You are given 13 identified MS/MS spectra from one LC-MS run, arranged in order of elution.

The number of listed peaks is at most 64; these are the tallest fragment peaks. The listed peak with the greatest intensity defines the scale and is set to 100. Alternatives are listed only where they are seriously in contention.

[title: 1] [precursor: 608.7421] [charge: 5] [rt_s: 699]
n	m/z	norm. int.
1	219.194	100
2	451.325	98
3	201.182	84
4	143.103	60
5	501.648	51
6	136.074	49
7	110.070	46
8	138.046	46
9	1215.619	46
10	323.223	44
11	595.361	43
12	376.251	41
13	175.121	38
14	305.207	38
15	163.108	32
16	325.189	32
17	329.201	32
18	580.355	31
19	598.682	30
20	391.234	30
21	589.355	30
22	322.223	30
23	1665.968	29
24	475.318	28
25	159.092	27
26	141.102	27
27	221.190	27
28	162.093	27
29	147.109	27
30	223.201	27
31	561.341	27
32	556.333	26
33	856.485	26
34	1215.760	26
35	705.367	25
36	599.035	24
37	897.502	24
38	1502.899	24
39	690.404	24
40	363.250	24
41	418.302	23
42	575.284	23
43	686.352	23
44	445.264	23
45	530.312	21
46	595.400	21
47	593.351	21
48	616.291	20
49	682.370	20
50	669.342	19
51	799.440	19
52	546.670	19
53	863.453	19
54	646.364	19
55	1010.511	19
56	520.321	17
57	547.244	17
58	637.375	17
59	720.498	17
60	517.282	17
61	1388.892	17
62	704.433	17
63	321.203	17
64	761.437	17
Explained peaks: 451.325 -> y1 +K[+304.2054], 595.361 -> y3 +GS, 1388.892 -> b7, 1502.899 -> b8 +N, 501.648 -> b8³⁺, 1665.968 -> b9 +Y, 897.502 -> b10²⁺ +Q, 598.682 -> b10³⁺, 136.074 -> imm. Y, 305.207 -> tag ion
Call: [+304.2054]-RLDGK[+304.2054]PLNYQPPPVSSSGSK[+304.2054]
Reliability: probable
Modifications: an iTRAQ 8-plex tag on the N-terminus, an iTRAQ 8-plex tag on K5 and an iTRAQ 8-plex tag on K20
Chemical formula: C114[13C]21H223N36[15N]3O39
Monoisotopic mass: 3038.7281 Da
Explained intensity: 21%
Backbone bonds with an ion: 6 of 19
Stretches of unproven order: R1-L7, P11-S17, G18-S19

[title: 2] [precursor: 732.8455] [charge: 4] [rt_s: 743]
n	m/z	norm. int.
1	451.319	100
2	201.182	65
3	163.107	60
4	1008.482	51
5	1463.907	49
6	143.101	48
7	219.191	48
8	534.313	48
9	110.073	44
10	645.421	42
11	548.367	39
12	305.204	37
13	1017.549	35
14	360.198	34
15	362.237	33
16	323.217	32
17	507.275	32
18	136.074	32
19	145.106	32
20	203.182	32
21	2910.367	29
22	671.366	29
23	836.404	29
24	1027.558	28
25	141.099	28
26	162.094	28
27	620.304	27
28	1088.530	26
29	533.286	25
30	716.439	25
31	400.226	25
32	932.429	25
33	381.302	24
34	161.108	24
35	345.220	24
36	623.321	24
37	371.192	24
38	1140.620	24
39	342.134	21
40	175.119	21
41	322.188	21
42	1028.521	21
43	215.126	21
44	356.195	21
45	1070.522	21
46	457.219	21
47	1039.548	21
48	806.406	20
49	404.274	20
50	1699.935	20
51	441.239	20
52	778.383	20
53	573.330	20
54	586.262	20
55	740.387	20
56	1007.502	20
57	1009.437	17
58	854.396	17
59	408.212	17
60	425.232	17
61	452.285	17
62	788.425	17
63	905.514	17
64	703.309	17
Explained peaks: 175.119 -> y1 +R, 345.220 -> y3 +GI, 573.330 -> y5 +VE, 362.237 -> b1 +[+304.2054]-G, 534.313 -> b3 +TA, 671.366 -> b4 +H, 400.226 -> b5²⁺ +Q, 507.275 -> b7²⁺ +VD, 441.239 -> b6-NH3²⁺, 620.304 -> b9-NH3²⁺, 110.073 -> imm. H
Call: [+304.2054]-GTAHQVDENQMSTHATEVDVEGIR
Reliability: probable
Modifications: an iTRAQ 8-plex tag on the N-terminus
Chemical formula: C113[13C]7H194N37[15N]O45S
Monoisotopic mass: 2927.3986 Da
Explained intensity: 17%
Backbone bonds with an ion: 8 of 23
Stretches of unproven order: T2-A3, V6-D7, E8-D19, V20-E21, G22-I23

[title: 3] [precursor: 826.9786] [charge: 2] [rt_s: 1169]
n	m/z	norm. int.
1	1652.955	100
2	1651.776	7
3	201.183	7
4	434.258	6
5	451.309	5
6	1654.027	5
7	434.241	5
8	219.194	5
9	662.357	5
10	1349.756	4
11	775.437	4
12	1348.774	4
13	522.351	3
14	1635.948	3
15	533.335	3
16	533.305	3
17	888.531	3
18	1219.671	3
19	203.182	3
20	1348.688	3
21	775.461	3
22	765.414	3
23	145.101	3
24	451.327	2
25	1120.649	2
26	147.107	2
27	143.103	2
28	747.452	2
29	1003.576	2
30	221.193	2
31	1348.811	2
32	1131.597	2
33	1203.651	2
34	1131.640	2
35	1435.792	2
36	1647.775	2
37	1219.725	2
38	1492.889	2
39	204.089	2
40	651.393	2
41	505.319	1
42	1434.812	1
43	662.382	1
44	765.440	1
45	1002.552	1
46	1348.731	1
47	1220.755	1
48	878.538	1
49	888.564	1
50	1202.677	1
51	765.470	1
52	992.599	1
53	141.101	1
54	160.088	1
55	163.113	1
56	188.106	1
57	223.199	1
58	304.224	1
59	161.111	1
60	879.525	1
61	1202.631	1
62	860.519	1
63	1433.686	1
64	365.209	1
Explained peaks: 451.327 -> y1 +K[+304.2054], 522.351 -> y2 +A, 651.393 -> y3 +E, 765.440 -> y4 +N, 878.538 -> y5 +L, 1120.649 -> y7 +EL, 1219.725 -> y8 +V, 434.258 -> b1 +[+304.2054]-E, 662.357 -> b3 +VE, 775.461 -> b4 +L, 888.531 -> b5 +L, 1131.640 -> b7 +NE, 1202.677 -> b8 +A, 860.519 -> y5-H2O, 505.319 -> a2
Call: [+304.2054]-EVELLNEAK[+304.2054]
Reliability: probable
Modifications: an iTRAQ 8-plex tag on the N-terminus and an iTRAQ 8-plex tag on K9
Chemical formula: C59[13C]14H125N17[15N]2O23
Monoisotopic mass: 1651.9606 Da
Explained intensity: 15%
Backbone bonds with an ion: 8 of 8
Stretches of unproven order: none

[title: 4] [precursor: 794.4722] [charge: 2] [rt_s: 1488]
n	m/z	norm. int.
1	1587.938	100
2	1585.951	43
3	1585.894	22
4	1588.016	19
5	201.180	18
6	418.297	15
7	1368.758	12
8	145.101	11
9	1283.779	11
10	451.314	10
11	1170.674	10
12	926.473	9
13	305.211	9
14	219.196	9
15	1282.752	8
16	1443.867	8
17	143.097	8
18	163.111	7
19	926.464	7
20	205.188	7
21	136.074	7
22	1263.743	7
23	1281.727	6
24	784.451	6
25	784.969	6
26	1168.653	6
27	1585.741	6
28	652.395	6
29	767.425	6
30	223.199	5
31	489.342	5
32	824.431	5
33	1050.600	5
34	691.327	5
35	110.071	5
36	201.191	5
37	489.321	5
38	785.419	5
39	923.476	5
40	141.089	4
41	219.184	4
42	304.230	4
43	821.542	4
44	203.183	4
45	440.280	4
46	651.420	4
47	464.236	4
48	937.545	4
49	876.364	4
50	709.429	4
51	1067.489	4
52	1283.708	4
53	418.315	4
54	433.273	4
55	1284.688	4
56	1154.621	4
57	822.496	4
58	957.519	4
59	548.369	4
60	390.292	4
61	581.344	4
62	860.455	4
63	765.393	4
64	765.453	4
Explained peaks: 451.314 -> y1 +K[+304.2054], 821.542 -> y5, 1170.674 -> y8 +AYD, 418.297 -> b1 +[+304.2054]-L, 489.342 -> b2 +A, 652.395 -> b3 +Y, 767.425 -> b4 +D, 824.431 -> b5 +G, 937.545 -> b6 +L, 1050.600 -> b7 +L, 136.074 -> imm. Y, 305.211 -> tag ion
Call: [+304.2054]-LAYDGLLSK[+304.2054]
Reliability: probable
Modifications: an iTRAQ 8-plex tag on the N-terminus and an iTRAQ 8-plex tag on K9
Chemical formula: C59[13C]14H122N16[15N]2O20
Monoisotopic mass: 1586.9493 Da
Explained intensity: 16%
Backbone bonds with an ion: 8 of 8
Stretches of unproven order: none

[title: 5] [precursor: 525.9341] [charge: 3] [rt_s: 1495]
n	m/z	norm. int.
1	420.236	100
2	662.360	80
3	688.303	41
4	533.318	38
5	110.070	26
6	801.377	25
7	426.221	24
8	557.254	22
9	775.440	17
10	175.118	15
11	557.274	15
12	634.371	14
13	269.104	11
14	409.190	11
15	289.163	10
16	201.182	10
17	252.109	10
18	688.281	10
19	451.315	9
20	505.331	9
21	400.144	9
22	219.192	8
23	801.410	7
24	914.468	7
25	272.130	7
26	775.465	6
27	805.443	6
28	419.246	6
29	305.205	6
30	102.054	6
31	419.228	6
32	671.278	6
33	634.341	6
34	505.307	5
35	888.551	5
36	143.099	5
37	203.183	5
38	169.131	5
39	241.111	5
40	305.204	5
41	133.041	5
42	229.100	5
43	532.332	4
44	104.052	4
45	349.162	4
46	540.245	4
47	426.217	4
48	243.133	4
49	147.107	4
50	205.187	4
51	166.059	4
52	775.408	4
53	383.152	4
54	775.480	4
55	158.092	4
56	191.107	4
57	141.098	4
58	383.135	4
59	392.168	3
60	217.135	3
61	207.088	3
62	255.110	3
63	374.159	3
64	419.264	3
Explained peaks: 175.118 -> y1 +R, 289.163 -> y2 +N, 426.221 -> y3 +H, 557.254 -> y4 +M, 688.303 -> y5 +M, 801.377 -> y6 +L, 914.468 -> y7 +L, 420.236 -> b1 +[+304.2054]-D, 533.318 -> b2 +L, 662.360 -> b3 +E, 775.440 -> b4 +L, 888.551 -> b5 +L, 158.092 -> y1-NH3, 272.130 -> y2-NH3, 409.190 -> y3-NH3, 540.245 -> y4-NH3, 671.278 -> y5-NH3, 505.331 -> a2, 634.371 -> a3, 241.111 -> internal MH-CO, 243.133 -> internal LE, 252.109 -> internal HN, 269.104 -> internal MH, 400.144 -> internal MMH, 102.054 -> imm. E, 104.052 -> imm. M, 110.070 -> imm. H
Call: [+304.2054]-DLELLMMHNR
Reliability: confident
Modifications: an iTRAQ 8-plex tag on the N-terminus
Chemical formula: C60[13C]7H114N19[15N]O19S2
Monoisotopic mass: 1574.8216 Da
Explained intensity: 72%
Backbone bonds with an ion: 9 of 9
Stretches of unproven order: none

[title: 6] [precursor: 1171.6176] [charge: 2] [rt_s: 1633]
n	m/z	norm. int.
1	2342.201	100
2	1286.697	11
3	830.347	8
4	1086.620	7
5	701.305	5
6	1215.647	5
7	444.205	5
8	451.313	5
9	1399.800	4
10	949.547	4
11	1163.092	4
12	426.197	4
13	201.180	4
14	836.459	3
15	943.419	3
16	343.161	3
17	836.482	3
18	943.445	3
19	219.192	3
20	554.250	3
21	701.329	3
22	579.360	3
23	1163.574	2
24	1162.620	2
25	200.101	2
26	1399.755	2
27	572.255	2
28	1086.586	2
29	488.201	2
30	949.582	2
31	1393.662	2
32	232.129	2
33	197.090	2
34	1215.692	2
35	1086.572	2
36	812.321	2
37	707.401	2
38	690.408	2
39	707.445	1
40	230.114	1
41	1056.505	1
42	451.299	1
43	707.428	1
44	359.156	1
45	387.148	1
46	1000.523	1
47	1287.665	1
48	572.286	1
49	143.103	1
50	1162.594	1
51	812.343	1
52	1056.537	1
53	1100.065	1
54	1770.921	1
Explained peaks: 451.313 -> y1 +K[+304.2054], 707.428 -> y3 +QQ, 836.482 -> y4 +E, 949.547 -> y5 +L, 1086.620 -> y6 +H, 1215.647 -> y7 +E, 1286.697 -> y8 +A, 1399.800 -> y9 +L, 1770.921 -> y12 +EEL, 1000.523 -> y14²⁺ +TQ, 1100.065 -> y16²⁺ +AQ, 343.161 -> b3 +[+42.0106]-TAQ, 444.205 -> b4 +T, 572.255 -> b5 +Q, 701.305 -> b6 +E, 830.347 -> b7 +E, 943.445 -> b8 +L, 1056.505 -> b9 +L, 1393.662 -> b12 +AEH, 690.408 -> y3-NH3, 197.090 -> b2-H2O, 426.197 -> b4-H2O, 554.250 -> b5-H2O, 812.343 -> b7-H2O, 1162.594 -> prec-H2O²⁺, 1163.092 -> prec-NH3²⁺, 2342.201 -> prec, 359.156 -> internal TQE, 387.148 -> internal QEE
Call: [+42.0106]-TAQTQEELLAEHLEQQK[+304.2054]
Reliability: confident
Modifications: acetylation on the N-terminus and an iTRAQ 8-plex tag on K17
Chemical formula: C93[13C]7H164N27[15N]O36
Monoisotopic mass: 2341.2068 Da
Explained intensity: 79%
Backbone bonds with an ion: 14 of 16
Stretches of unproven order: A2-Q3

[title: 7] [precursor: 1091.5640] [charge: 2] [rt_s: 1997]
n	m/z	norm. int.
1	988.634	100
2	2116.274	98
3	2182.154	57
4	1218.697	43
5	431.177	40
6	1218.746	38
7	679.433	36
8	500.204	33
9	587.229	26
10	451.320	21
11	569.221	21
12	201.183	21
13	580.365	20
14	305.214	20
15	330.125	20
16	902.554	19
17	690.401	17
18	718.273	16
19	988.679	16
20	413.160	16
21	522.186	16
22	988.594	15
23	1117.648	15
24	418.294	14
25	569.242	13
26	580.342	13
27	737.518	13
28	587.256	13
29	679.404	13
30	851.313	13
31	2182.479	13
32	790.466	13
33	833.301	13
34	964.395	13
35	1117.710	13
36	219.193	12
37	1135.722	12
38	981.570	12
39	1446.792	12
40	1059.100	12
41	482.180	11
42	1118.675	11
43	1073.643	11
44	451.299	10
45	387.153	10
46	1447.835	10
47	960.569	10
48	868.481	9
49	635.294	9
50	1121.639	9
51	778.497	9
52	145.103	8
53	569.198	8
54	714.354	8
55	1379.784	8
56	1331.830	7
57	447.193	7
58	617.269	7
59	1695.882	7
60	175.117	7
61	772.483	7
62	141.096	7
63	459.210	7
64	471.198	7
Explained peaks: 451.320 -> y1 +K[+304.2054], 580.365 -> y2 +E, 679.433 -> y3 +V, 778.497 -> y4 +V, 988.634 -> y6 +PL, 1218.746 -> y8 +TE, 1331.830 -> y9 +I, 330.125 -> b3 +[+42.0106]-GTE, 431.177 -> b4 +T, 851.313 -> b8, 964.395 -> b9 +I, 413.160 -> b4-H2O, 500.204 -> b5-H2O, 587.229 -> b6-H2O, 718.273 -> b7-H2O, 833.301 -> b8-H2O, 447.193 -> internal SMDI, 459.210 -> internal DITE, 305.214 -> tag ion
Call: [+42.0106]-GTETSSMDITEPLVVEK[+304.2054]
Reliability: confident
Modifications: acetylation on the N-terminus and an iTRAQ 8-plex tag on K17
Chemical formula: C86[13C]7H156N21[15N]O35S
Monoisotopic mass: 2181.1029 Da
Explained intensity: 40%
Backbone bonds with an ion: 9 of 16
Stretches of unproven order: G1-E3, S5-D8, T10-E11, P12-L13

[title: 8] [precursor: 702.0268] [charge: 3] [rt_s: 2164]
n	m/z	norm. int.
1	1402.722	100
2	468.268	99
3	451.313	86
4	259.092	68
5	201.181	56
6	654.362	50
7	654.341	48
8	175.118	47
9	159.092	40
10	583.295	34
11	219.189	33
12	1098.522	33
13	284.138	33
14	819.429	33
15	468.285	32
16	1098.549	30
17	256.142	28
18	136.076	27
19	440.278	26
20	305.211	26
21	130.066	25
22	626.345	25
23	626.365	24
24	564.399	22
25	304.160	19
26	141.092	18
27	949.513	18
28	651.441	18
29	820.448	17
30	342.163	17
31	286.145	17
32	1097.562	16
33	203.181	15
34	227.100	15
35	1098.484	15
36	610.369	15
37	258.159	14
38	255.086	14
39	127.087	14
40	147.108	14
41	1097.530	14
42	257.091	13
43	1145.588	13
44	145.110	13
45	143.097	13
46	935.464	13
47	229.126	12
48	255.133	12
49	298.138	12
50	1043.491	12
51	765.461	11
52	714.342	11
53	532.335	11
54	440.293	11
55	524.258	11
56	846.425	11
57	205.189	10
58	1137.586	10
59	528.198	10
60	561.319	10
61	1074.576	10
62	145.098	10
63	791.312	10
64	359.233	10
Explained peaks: 451.313 -> y1 +K[+304.2054], 564.399 -> y2 +L, 651.441 -> y3 +S, 765.461 -> y4 +N, 468.268 -> b1 +[+304.2054]-Y, 654.362 -> b2 +W, 440.278 -> a1, 626.365 -> a2, 136.076 -> imm. Y, 159.092 -> imm. W, 305.211 -> tag ion
Call: [+304.2054]-YWPWEDGTNSLK[+304.2054]
Reliability: probable
Modifications: an iTRAQ 8-plex tag on the N-terminus and an iTRAQ 8-plex tag on K12
Chemical formula: C84[13C]14H142N22[15N]2O27
Monoisotopic mass: 2103.0887 Da
Explained intensity: 28%
Backbone bonds with an ion: 6 of 11
Stretches of unproven order: P3-T8

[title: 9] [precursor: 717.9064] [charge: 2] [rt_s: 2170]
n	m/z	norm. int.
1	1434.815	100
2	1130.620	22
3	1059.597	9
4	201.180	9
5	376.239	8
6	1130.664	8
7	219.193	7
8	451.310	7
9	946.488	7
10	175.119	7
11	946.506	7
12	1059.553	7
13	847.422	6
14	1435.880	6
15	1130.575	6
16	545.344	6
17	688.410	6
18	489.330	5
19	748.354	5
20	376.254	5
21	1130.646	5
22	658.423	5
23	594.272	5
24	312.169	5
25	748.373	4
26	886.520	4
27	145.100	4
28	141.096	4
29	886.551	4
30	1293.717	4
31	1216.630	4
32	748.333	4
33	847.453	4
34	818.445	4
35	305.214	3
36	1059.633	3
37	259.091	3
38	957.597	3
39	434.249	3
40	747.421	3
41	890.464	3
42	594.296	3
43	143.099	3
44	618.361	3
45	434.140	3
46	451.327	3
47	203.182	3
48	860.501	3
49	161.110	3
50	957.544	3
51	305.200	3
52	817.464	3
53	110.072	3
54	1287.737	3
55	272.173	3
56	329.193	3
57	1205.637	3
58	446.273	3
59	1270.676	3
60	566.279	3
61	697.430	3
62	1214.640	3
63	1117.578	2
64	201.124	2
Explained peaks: 175.119 -> y1 +R, 272.173 -> y2 +P, 329.193 -> y3 +G, 688.410 -> y6 +IFV, 817.464 -> y7 +E, 946.506 -> y8 +E, 1059.597 -> y9 +I, 376.254 -> b1 +[+304.2054]-A, 489.330 -> b2 +I, 747.421 -> b4 +EE, 860.501 -> b5 +I, 312.169 -> y3-NH3, 305.214 -> tag ion
Call: [+304.2054]-AIEEIFVGPR
Reliability: probable
Modifications: an iTRAQ 8-plex tag on the N-terminus
Chemical formula: C59[13C]7H107N16[15N]O18
Monoisotopic mass: 1433.8185 Da
Explained intensity: 16%
Backbone bonds with an ion: 8 of 9
Stretches of unproven order: F6-V7

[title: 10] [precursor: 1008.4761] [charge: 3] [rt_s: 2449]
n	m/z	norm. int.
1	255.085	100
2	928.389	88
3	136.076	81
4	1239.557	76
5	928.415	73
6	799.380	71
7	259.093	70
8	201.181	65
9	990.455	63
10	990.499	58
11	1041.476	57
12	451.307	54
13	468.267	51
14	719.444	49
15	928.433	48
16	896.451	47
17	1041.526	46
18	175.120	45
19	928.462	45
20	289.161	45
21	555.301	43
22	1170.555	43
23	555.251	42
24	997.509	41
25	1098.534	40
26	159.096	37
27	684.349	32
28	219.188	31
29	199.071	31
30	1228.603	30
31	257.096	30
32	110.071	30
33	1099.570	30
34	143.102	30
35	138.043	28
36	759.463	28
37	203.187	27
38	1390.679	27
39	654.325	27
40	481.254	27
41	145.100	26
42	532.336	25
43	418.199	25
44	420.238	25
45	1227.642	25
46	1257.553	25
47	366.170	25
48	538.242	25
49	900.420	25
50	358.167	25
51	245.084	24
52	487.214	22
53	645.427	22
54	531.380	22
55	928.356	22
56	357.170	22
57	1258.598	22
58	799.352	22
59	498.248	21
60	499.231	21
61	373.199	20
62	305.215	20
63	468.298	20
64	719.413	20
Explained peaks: 175.120 -> y1 +R, 289.161 -> y2 +N, 418.199 -> y3 +E, 654.325 -> y5 +VH, 896.451 -> y7 +EL, 997.509 -> y8 +T, 1098.534 -> y9 +T, 1390.679 -> y11 +YE, 468.267 -> b1 +[+304.2054]-Y, 555.301 -> b2 +S, 684.349 -> b3 +E, 799.380 -> b4 +D, 928.415 -> b5 +E, 1170.555 -> b7 +IE, 538.242 -> y4-NH3, 1239.557 -> b8-H2O, 900.420 -> a5, 110.071 -> imm. H, 136.076 -> imm. Y
Call: [+304.2054]-YSEDEIESVYNYETTELVHENR
Reliability: confident
Modifications: an iTRAQ 8-plex tag on the N-terminus
Chemical formula: C124[13C]7H195N32[15N]O49
Monoisotopic mass: 3022.3987 Da
Explained intensity: 35%
Backbone bonds with an ion: 14 of 21
Stretches of unproven order: I6-E7, S8-N11, Y12-E13, E16-L17, V18-H19

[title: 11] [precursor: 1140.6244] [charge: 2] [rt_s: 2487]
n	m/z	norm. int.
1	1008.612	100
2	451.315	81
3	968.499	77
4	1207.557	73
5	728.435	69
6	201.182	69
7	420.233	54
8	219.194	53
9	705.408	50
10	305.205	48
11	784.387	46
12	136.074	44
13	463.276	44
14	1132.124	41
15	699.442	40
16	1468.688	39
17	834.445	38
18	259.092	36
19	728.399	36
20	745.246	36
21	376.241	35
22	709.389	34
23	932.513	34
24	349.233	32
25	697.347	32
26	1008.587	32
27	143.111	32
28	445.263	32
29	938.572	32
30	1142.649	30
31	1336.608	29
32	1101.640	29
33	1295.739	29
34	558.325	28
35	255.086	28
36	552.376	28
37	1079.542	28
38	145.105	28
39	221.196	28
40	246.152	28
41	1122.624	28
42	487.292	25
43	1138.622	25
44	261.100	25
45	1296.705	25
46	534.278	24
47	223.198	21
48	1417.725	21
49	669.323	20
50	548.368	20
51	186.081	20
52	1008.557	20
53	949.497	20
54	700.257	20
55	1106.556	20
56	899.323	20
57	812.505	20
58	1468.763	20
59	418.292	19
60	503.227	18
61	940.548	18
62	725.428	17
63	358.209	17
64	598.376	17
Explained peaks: 451.315 -> y1 +K[+304.2054], 552.376 -> y2 +T, 699.442 -> y3 +F, 812.505 -> y4 +I, 1142.649 -> y7 +TND, 420.233 -> b1 +[+304.2054]-D, 534.278 -> b2 +N, 697.347 -> b3 +Y, 784.387 -> b4 +S, 968.499 -> b6 +LA, 1138.622 -> b8 +AV, 1295.739 -> y9-NH3, 1132.124 -> prec-NH3²⁺, 136.074 -> imm. Y
Call: [+304.2054]-DNYSLAAVTNDIFTK[+304.2054]
Reliability: confident
Modifications: an iTRAQ 8-plex tag on the N-terminus and an iTRAQ 8-plex tag on K15
Chemical formula: C88[13C]14H162N24[15N]2O32
Monoisotopic mass: 2279.2259 Da
Explained intensity: 26%
Backbone bonds with an ion: 10 of 14
Stretches of unproven order: L5-A6, A7-V8, T9-D11

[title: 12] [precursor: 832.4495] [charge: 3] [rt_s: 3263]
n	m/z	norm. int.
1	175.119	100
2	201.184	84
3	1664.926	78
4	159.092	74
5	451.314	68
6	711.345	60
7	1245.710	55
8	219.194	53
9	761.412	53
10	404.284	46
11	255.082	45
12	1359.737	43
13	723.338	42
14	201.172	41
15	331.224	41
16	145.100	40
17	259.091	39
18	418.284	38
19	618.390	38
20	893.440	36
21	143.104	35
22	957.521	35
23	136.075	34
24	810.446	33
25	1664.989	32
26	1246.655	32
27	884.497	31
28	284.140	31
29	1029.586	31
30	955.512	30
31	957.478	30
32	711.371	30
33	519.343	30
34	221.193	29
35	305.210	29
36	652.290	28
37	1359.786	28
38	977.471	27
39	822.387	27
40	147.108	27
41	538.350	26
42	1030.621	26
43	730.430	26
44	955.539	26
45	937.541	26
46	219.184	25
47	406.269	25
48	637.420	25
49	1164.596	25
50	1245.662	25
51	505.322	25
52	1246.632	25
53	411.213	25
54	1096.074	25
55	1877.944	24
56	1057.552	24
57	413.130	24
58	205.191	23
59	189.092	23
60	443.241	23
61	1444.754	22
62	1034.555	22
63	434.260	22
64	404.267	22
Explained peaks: 175.119 -> y1 +R, 331.224 -> y2 +R, 1877.944 -> y17, 519.343 -> b2 +[+304.2054]-TL, 955.539 -> b6, 136.075 -> imm. Y, 159.092 -> imm. W, 305.210 -> tag ion
Call: [+304.2054]-TLVSYSPWIASVAAAIDDRR
Reliability: probable
Modifications: an iTRAQ 8-plex tag on the N-terminus
Chemical formula: C105[13C]7H179N30[15N]O33
Monoisotopic mass: 2494.3487 Da
Explained intensity: 16%
Backbone bonds with an ion: 5 of 19
Stretches of unproven order: T1-L2, S4-S6, P7-D18

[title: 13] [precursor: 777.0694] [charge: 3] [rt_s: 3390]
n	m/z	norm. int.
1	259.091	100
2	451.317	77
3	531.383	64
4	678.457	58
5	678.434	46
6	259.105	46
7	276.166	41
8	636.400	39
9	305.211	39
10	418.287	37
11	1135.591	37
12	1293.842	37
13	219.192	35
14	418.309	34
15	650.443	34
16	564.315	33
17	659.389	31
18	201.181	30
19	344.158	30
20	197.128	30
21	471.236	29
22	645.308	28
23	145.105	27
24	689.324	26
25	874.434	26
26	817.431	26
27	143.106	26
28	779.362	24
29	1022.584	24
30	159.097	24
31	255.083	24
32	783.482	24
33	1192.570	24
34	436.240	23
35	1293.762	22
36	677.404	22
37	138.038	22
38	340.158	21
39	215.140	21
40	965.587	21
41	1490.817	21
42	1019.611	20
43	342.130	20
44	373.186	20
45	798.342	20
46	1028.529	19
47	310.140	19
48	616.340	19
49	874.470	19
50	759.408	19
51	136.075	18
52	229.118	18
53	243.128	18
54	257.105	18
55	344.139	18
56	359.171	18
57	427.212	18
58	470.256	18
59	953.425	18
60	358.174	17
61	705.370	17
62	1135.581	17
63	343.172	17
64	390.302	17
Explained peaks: 276.166 -> y2 +TR, 817.431 -> y8, 1192.570 -> y11 +PDY, 645.308 -> y12²⁺ +P, 636.400 -> b3 +[+304.2054]-IFA, 783.482 -> b4 +F, 373.186 -> y3-H2O, 874.434 -> y17-NH3²⁺, 965.587 -> b6-H2O, 1022.584 -> b7-H2O, 390.302 -> a1, 136.075 -> imm. Y, 305.211 -> tag ion
Call: [+304.2054]-IFAFLSGPPDYGAGQLDTR
Reliability: probable
Modifications: an iTRAQ 8-plex tag on the N-terminus
Chemical formula: C100[13C]7H161N26[15N]O31
Monoisotopic mass: 2328.2057 Da
Explained intensity: 19%
Backbone bonds with an ion: 6 of 18
Stretches of unproven order: I1-A3, L5-G7, P9-Y11, G12-D17, T18-R19

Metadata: Sample species: Arachis hypogaea. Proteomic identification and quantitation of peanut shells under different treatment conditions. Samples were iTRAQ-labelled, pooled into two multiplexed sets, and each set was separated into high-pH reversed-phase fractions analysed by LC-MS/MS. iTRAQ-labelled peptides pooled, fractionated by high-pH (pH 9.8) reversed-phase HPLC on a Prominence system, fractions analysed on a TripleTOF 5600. Conditions of this sample: run type: fraction series; material: shell; extract: high-pH reversed-phase peptide fraction; itraq channels: mixed treatment conditions. Digest: trypsin. Instrument of acquisition: TripleTOF 5600.